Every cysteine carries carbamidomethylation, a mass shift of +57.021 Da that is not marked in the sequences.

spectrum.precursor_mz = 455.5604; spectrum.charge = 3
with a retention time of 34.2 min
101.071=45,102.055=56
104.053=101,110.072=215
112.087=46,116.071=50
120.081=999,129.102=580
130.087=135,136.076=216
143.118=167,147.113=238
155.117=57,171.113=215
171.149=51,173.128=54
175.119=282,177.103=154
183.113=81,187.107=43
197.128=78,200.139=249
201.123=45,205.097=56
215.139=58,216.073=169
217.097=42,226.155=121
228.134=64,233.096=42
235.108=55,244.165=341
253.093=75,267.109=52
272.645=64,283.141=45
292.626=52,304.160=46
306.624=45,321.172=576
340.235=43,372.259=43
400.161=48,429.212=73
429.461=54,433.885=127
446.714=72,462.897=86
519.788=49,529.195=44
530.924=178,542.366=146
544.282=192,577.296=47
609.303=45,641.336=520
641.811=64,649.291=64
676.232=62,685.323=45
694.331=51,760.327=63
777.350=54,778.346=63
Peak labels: 147.113 (y1 +K) | 244.165 (y2 +P) | 372.259 (y3 +K) | 542.366 (y5 +GL) | 609.303 (y10^2) | 400.161 (b3 +FDH) | 676.232 (b5 +EM[+15.9949]) | 129.102 (y1-18) | 130.087 (y1-17) | 226.155 (y2-18) | 235.108 (a2) | 102.055 (imm(E)) | 104.053 (imm(M)) | 110.072 (imm(H)) | 120.081 (imm(F))
Proposed peptides:
#1 FDHEM[+15.9949]FGLKPK: almost certain, 99%
PTMs: oxidation on M5
Explained intensity: 38%
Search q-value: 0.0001
From protein: Flavin-containing monooxygenase 5 (Fmo5, P97872)
Protein positions: 265-275
Protein's organism: Mus musculus
Stretches of unproven order: D2-H3, E4-M5, G7-L8

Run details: Taxon: Mus musculus. Recorded for this sample: strain: C57BL/6; material: jejunum enterocytes. The protease used was trypsin. Fragmentation | HCD.